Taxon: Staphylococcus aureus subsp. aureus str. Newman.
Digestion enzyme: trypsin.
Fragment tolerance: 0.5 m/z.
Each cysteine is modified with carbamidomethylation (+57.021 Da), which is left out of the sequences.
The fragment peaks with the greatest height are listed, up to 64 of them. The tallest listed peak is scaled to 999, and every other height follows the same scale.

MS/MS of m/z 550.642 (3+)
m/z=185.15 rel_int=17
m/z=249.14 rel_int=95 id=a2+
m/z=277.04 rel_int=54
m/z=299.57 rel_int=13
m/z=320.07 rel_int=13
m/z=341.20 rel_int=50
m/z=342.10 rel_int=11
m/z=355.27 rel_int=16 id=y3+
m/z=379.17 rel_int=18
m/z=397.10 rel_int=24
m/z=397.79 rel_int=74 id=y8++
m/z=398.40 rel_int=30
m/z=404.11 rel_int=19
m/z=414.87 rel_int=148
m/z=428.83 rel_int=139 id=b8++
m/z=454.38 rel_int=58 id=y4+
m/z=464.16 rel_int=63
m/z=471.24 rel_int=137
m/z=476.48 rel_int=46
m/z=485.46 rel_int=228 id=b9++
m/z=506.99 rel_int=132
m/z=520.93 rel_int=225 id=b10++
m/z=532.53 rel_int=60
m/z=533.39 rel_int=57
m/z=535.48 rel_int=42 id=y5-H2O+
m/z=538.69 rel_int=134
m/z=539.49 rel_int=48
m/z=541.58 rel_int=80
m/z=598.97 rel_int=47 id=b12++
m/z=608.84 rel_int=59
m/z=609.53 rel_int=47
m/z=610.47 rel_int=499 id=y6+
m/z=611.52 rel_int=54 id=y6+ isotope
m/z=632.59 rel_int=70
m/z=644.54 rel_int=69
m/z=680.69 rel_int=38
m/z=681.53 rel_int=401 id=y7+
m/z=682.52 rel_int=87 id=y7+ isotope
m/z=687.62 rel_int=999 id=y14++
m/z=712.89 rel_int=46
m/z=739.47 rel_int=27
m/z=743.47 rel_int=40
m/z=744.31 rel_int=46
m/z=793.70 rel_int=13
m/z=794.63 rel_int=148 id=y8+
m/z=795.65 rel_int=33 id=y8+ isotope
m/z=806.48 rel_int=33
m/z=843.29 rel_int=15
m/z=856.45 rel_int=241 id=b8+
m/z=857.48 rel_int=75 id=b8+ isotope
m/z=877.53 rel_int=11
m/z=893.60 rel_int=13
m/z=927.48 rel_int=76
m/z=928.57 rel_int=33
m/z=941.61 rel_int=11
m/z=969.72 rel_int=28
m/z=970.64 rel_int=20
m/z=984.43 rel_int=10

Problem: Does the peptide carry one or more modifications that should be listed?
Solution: Yes, list a heavy SILAC label on K16.

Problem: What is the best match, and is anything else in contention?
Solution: YIGGHNDVLAGVVTVK[Label:13C(6)15N(2)]
Posterior probability: 0.99

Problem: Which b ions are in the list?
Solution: b8, b9, b10 and b12.

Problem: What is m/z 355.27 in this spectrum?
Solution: That's y3+ at m/z 355.27, in other words the last 3 residues (TVK), charge 1+.

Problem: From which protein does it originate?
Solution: homocysteine desulfhydrase (NWMN_0351, A0A0H3KEB2), residues 194 to 209.

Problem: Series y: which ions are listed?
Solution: y3, y4, y6, y7, y8 and y14.